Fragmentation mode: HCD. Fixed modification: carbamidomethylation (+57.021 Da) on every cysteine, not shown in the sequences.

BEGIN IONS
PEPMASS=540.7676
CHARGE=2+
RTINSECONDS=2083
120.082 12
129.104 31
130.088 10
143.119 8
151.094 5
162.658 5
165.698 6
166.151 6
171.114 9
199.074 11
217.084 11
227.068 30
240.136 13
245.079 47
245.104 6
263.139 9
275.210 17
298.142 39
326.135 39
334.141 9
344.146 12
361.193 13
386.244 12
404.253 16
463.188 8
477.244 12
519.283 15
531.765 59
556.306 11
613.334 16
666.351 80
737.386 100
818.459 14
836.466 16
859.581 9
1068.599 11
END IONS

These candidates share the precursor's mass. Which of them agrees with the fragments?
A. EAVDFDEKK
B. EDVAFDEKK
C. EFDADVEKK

It is B, EDVAFDEKK. Series b and y, matched ions: 4 for A, 8 for B and 3 for C.

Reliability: high, 99%
Peak labels: 120.08 is Imm-F; 129.10 is y1-H2O; 130.09 is y1-NH3; 143.12 is internal VA-CO; 171.11 is internal VA; 217.08 is a2; 227.07 is b2-H2O; 245.08 is b2; 275.21 is y2; 326.14 is b3-H2O; 334.14 is internal AFD; 344.15 is b3; 386.24 is y3-H2O; 404.25 is y3; 463.19 is internal AFDE; 519.28 is y4; 531.77 is p-H2O^2+; 666.35 is y5; 737.39 is y6; 836.47 is y7